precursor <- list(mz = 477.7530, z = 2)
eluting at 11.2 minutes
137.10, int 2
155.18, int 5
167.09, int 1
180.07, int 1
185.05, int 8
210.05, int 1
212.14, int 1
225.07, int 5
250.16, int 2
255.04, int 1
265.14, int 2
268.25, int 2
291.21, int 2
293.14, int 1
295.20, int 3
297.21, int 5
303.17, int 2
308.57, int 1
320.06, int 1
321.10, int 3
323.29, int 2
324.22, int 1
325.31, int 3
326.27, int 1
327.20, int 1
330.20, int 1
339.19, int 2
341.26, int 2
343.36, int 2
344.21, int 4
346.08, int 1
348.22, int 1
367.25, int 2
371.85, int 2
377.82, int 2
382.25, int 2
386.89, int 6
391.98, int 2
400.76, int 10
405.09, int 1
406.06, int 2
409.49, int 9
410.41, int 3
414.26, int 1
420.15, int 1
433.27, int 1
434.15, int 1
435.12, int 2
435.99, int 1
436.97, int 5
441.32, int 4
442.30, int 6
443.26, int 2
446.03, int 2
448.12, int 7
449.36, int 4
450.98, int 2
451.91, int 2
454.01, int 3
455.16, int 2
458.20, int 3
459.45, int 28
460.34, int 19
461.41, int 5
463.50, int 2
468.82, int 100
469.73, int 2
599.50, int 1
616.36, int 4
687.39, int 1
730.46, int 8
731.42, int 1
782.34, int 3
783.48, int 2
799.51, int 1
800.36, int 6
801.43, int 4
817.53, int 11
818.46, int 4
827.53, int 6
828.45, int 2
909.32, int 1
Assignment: HSNHPGGIK(+8), 0.99
Mods: a heavy SILAC label on K9
Error: -0.9 ppm
Taxon: Staphylococcus aureus
Interpreted peaks:
| m/z | ion |
|---|---|
| 137.10 | y1-H2O |
| 155.18 | y1 |
| 225.07 | b2 |
| 268.25 | y2 |
| 321.10 | b3-H2O |
| 325.31 | y3 |
| 409.49 | y8^2+ |
| 458.20 | b4-H2O |
| 468.82 | parent-H2O^2+ |
| 616.36 | y6 |
| 730.46 | y7 |
| 731.42 | y7 13C |
| 782.34 | b8-H2O |
| 800.36 | b8 |
| 801.43 | b8 13C |
| 817.53 | y8 |
| 818.46 | y8 13C |

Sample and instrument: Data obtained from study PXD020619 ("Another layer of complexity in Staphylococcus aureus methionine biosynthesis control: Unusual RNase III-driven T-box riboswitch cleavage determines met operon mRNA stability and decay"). The sample originates from Staphylococcus aureus subsp. aureus str. Newman. Peptides were produced with trypsin as the protease. The technique used to fragment the peptides was CID. The fragment scans are low resolution (about ±0.5 m/z).